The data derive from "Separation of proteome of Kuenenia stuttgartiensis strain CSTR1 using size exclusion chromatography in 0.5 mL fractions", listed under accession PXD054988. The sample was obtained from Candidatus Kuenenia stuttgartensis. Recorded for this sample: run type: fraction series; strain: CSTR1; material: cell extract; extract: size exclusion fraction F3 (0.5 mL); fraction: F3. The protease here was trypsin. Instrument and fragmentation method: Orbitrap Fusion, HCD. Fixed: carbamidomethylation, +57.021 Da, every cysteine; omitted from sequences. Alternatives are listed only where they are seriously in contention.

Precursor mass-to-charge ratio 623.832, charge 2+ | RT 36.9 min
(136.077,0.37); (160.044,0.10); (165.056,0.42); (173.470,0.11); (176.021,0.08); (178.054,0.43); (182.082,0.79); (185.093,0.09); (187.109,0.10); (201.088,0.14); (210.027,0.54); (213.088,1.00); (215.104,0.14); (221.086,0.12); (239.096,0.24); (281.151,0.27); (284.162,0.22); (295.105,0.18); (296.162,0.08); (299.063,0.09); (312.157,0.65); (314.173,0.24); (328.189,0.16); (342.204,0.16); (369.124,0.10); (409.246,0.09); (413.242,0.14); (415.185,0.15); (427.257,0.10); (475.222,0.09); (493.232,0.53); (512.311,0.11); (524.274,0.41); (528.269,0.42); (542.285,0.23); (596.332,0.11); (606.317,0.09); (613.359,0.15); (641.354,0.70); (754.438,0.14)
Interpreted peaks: y1 at 182.082, y2 at 281.151, y4 at 493.232, y5 at 606.317, b2 at 201.088, b3 at 314.173, b4 at 427.257, b5 at 542.285, b6 at 641.354, b7 at 754.438, y4-H2O at 475.222, b3-H2O at 296.162, b4-H2O at 409.246, b5-H2O at 524.274, a6 at 613.359, internal PD-CO at 185.093, internal DV-CO at 187.109, internal PD at 213.088, internal DV at 215.104, internal PDV at 312.157, internal LDV at 328.189, internal LLD at 342.204, internal ALLD at 413.242, immonium Y at 136.077
Best match: EALLDVIPDVY - 99%
Calculated mass: 1245.6493 Da | Share of listed intensity explained: 67% | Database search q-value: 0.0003 | Protein: ATP synthase subunit delta (atpH, A0A2C9CA50) | Termini: one end was not made by the enzyme